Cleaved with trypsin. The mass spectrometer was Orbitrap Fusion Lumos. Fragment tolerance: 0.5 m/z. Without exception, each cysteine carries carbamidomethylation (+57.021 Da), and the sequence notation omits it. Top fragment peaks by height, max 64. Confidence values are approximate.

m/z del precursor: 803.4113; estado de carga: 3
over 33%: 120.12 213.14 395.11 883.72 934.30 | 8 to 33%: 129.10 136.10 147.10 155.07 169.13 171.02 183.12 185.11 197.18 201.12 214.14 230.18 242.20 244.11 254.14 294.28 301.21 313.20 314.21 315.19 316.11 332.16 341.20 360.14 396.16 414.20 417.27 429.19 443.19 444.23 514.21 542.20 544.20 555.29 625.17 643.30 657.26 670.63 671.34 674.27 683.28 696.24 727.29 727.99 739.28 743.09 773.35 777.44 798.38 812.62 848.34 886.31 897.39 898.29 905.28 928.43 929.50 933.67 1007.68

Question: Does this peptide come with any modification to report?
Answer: Yes. Present: cyclisation to pyroglutamate on the N-terminus.

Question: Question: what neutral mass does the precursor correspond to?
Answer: 2407.212 Da; that is (m/z − 1.00728) times 3.

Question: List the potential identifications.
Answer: [Gln->pyro-Glu]-QAPDFTAAAVLGSGEIVDKFNFK 99%

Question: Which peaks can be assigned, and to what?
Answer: 120.12 imm. F, 129.10 y1-H2O+, 147.10 y1+, 155.07 a2+, 183.12 b2+, 294.28 y2+, 395.11 b4+, 542.20 b5+, 555.29 y4+, 625.17 b6-H2O+, 643.30 b6+, 683.28 y5+, 696.24 b7-H2O+, 727.29 y13++, 798.38 y6+, 812.62 y15++, 848.34 y16++, 883.72 y17++, 897.39 y7+, 934.30 y18++, 1007.68 y19++